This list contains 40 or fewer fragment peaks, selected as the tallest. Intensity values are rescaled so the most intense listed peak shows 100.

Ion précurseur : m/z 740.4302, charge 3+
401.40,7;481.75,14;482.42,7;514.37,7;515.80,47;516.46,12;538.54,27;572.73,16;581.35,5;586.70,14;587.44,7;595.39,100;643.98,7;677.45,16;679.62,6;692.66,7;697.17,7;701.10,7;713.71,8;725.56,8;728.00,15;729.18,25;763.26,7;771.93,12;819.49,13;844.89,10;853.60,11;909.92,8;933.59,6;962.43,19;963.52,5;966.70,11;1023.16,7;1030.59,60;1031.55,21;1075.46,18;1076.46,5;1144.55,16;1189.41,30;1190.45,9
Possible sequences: {"IYHHVVGGVLNPNAAYLILR": "99%"}
Modifications: none; Calculated mass: 2218.2375 Da; Mass error: +14.1 ppm; Intensity explained: 82%; Bond coverage: 10 of 19; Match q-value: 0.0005; Order not fixed by the main ion series: I1-V9
Fragment annotation: 595.39 b11^2+, 1030.59 y9, 515.80 y9^2+, 1189.41 b11, 538.54 b10^2+, 1031.55 y9 13C, 962.43 b9, 1075.46 b10, 1144.55 y10, 677.45 y5, 572.73 y10^2+, 481.75 b9^2+, 586.70 b11-NH3^2+ or b11-H2O^2+, 819.49 y7, 771.93 b15^2+, 966.70 b18^2+, 853.60 b16^2+, 844.89 b16-NH3^2+ or b16-H2O^2+, 1190.45 b11 13C, 909.92 b17^2+, 514.37 y4, 701.10 b13^2+, 1023.16 b19^2+, 401.40 y3, 643.98 b12^2+, 933.59 y8, 963.52 b9 13C, 1076.46 b10 13C

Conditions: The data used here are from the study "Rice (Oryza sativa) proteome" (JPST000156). The sample under study is from Oryza sativa. The digestion used trypsin. Spectrometer: LTQ Orbitrap. Low-resolution MS/MS; allow 0.5 m/z on fragment masses.